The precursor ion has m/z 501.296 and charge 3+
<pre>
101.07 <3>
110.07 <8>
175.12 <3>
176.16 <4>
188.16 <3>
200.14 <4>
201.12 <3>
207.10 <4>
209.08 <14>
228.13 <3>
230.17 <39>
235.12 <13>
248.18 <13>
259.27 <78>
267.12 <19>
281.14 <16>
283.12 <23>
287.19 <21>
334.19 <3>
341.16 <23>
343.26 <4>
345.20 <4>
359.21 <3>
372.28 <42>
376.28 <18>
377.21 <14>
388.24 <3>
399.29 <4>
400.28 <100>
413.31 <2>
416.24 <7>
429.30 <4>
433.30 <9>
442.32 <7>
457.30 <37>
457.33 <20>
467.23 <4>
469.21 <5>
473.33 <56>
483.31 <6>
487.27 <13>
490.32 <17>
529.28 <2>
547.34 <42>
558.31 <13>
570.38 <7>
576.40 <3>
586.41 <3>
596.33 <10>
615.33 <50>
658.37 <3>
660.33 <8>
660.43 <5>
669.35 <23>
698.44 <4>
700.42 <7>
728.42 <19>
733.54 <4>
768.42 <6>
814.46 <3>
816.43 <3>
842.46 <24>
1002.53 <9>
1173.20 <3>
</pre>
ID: [TMT6plex]-N[Deamidated]AAAGLNLGGGK[TMT6plex] - 0.99
Elemental formula: C59[13C]8H114N16[15N]2O20
Theoretical neutral mass: 1500.8666 Da
Share of listed intensity explained: 30%
Cleavages seen: 11 of 11
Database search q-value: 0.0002
Taxon: Bacillus subtilis
Precursor neutral mass: 1500.866 Da
Residues the ladder does not order: none
Identified fragments: 376.28 (y1) | 433.30 (y2) | 490.32 (y3) | 547.34 (y4) | 660.43 (y5) | 345.20 (b1) | 416.24 (b2) | 487.27 (b3) | 558.31 (b4) | 615.33 (b5) | 728.42 (b6) | 842.46 (b7) | 388.24 (a2) | 700.42 (a6) | 814.46 (a7) | 228.13 (internal LGG) | 230.17 (intact tag)

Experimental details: This one is from Bacillus subtilis PY79. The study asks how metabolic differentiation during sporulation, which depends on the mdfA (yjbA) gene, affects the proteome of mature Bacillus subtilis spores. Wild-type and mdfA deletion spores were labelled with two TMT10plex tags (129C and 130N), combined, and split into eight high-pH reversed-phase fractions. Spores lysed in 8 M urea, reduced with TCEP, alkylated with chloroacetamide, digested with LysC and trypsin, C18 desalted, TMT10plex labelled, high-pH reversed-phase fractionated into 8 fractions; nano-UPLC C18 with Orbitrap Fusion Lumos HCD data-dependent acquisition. The enzyme used for digestion was trypsin.